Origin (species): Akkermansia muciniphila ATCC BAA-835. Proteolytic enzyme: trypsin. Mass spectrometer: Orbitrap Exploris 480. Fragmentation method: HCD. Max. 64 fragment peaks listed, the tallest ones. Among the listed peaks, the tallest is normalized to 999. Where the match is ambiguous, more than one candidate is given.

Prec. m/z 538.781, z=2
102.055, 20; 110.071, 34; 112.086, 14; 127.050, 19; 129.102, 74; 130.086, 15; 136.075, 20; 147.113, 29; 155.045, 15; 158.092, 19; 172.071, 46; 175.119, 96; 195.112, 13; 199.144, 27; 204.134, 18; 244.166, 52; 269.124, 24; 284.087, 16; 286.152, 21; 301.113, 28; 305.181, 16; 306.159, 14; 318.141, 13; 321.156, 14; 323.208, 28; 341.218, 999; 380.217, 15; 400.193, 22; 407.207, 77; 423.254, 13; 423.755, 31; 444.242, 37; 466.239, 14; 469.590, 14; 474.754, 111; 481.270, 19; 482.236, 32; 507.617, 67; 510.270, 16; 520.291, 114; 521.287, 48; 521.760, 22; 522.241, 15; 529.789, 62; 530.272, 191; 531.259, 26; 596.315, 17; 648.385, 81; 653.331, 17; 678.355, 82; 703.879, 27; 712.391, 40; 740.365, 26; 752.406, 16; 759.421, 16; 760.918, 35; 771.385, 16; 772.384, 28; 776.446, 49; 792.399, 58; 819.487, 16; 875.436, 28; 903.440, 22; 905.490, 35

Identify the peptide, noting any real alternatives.
GNEQKLTMR (near certain)

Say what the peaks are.
102.055 = Imm-E, 112.086 = Imm-R-NH3, 155.045 = b2-NH3, 158.092 = y1-NH3, 172.071 = b2, 175.119 = y1, 284.087 = b3-NH3, 301.113 = b3, 306.159 = y2, 380.217 = y6-NH3(2+), 407.207 = y3, 444.242 = y7-H2O(2+), 510.270 = y8(2+), 520.291 = y4, 530.272 = prec-NH3(2+), 648.385 = y5, 653.331 = b6-NH3, 759.421 = y6-NH3, 776.446 = y6, 905.490 = y7
Looks chimeric with: ERNPVGSYR [z=2] - 286.152 = b2, 400.193 = b3, 482.236 = y4, 596.315 = b5, 678.355 = y6, 740.365 = b7, 792.399 = y7